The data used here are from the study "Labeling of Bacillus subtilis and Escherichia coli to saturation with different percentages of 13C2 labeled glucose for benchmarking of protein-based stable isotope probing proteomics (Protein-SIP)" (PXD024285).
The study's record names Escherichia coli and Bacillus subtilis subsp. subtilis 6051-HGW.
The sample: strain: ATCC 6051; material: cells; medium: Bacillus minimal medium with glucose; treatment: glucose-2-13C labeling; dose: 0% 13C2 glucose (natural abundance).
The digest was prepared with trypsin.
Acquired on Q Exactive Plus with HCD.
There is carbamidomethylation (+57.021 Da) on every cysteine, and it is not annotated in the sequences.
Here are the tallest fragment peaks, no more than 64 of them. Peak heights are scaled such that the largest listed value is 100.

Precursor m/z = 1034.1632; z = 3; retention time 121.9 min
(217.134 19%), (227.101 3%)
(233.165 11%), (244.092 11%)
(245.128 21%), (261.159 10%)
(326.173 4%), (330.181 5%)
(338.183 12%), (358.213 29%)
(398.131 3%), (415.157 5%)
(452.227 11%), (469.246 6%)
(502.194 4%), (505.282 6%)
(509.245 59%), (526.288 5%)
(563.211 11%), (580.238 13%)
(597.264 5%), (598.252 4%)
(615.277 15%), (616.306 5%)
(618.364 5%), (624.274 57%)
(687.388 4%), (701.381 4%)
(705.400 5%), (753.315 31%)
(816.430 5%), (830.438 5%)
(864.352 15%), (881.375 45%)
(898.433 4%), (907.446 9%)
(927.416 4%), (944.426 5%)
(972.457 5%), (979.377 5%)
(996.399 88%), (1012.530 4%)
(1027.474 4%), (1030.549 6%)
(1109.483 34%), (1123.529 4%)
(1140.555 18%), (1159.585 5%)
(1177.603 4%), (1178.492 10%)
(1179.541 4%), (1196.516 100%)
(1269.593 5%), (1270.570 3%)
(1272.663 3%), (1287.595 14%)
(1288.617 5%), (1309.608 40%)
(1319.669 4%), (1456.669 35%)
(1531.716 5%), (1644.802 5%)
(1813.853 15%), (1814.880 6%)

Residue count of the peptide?
27 amino acid residues.

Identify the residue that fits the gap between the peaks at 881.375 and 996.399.
The gap is 115.024, which matches aspartate (D), residue mass 115.027.

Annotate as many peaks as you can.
{"338.183": "y2", "452.227": "y3", "509.245": "y4", "624.274": "y5", "753.315": "y6", "881.375": "y7", "996.399": "y8", "1109.483": "y9", "1196.516": "y10", "1309.608": "y11", "1456.669": "y12", "1813.853": "y15", "907.446": "y15^2", "415.157": "b4", "502.194": "b5", "615.277": "b6", "944.426": "b9", "1287.595": "b12", "1531.716": "b14", "1644.802": "b15", "864.352": "y7-17", "979.377": "y8-17", "1178.492": "y10-18", "898.433": "y15-18^2", "398.131": "b4-17", "597.264": "b6-18", "598.252": "b6-17", "927.416": "b9-17", "1027.474": "b10-18", "1140.555": "b11-18", "1269.593": "b12-18", "1270.570": "b12-17", "217.134": "int PF-28", "227.101": "int EP", "233.165": "int FL-28", "244.092": "int QD", "245.128": "int PF", "261.159": "int FL", "358.213": "int PFL", "505.282": "int PFLF", "618.364": "int PFLFL", "705.400": "int PFLFLS"}

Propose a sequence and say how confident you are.
1) GNQDSISLETIEPFLFLSIDQEN(deam)GNYR, 99%

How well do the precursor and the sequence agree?
Computed m/z 1034.1630, giving +0.2 ppm error.

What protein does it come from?
Immunity protein WapI (wapI, Q07836, Bacillus subtilis), residues 66 to 92.

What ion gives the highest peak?
m/z 1196.516, ion y10, the last 10 residues (SIDQENGNYR), charge 1+.